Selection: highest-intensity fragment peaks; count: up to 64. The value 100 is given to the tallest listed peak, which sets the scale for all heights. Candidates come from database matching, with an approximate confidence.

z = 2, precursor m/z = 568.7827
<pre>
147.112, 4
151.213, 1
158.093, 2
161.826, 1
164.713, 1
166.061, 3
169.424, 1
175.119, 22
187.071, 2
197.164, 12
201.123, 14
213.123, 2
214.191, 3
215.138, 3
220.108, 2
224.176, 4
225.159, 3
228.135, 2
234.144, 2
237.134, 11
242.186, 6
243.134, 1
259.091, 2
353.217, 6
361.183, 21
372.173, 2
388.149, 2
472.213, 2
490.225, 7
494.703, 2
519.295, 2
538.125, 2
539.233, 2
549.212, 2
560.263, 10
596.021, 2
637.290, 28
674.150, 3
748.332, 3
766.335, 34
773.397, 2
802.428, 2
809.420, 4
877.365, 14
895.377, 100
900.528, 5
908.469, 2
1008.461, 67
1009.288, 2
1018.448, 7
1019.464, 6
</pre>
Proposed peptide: KLEEFEGER, 0.99
Mods: none
Explained intensity: 76%
Cleavages seen: 7 of 8
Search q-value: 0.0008
Species: Rattus norvegicus
Observed mass: 1135.551 Da
Residues the ladder does not order: G7-E8
Ion assignments:
175.119: y1
361.183: y3
490.225: y4
637.290: y5
766.335: y6
895.377: y7
1008.461: y8
242.186: b2
158.093: y1-NH3
472.213: y4-H2O
877.365: y7-H2O
224.176: b2-H2O
225.159: b2-NH3
353.217: b3-H2O
214.191: a2
560.263: parent-NH3 2+
187.071: internal EG
215.138: internal LE-CO
243.134: internal LE
259.091: internal EE
372.173: internal LEE

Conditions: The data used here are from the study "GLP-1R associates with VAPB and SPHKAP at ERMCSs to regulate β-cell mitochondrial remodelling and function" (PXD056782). Taxon: Rattus norvegicus. Protease used: trypsin. Measured on Q Exactive (HCD).